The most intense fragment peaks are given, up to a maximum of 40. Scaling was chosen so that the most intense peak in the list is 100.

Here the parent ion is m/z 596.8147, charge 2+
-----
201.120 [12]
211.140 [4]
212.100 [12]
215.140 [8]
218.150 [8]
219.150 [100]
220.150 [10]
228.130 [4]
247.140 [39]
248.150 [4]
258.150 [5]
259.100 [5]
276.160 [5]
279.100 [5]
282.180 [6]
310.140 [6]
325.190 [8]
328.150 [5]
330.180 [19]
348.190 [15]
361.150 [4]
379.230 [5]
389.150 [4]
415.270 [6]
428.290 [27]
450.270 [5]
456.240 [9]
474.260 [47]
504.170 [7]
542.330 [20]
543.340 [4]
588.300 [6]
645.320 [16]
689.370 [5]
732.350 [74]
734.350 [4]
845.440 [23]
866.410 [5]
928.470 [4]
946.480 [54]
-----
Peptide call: FVTISGNPTEK, probability 99%
Monoisotopic mass: 1191.6136 Da
Intensity explained: 71%
Bond coverage: 7 of 10
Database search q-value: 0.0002
Observed mass: 1191.615 Da
Residues whose order the peaks leave open: F1-V2, P8-T9, E10-K11
Fragment ions:
  219.150 a2
  732.350 y7
  946.480 y9
  474.260 y4
  247.140 b2
  845.440 y8
  330.180 b3-H2O
  645.320 y6
  348.190 b3
  456.240 y4-H2O
  215.140 internal TI
  310.140 internal PTE-H2O
  588.300 y5
  258.150 y2-H2O
  328.150 internal PTE
  276.160 y2
  928.470 y9-H2O

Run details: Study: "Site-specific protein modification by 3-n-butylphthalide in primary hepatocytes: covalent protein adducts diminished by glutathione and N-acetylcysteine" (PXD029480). Sample from Rattus norvegicus. Enzyme used for proteolysis: trypsin. Spectrometer: Q Exactive HF-X.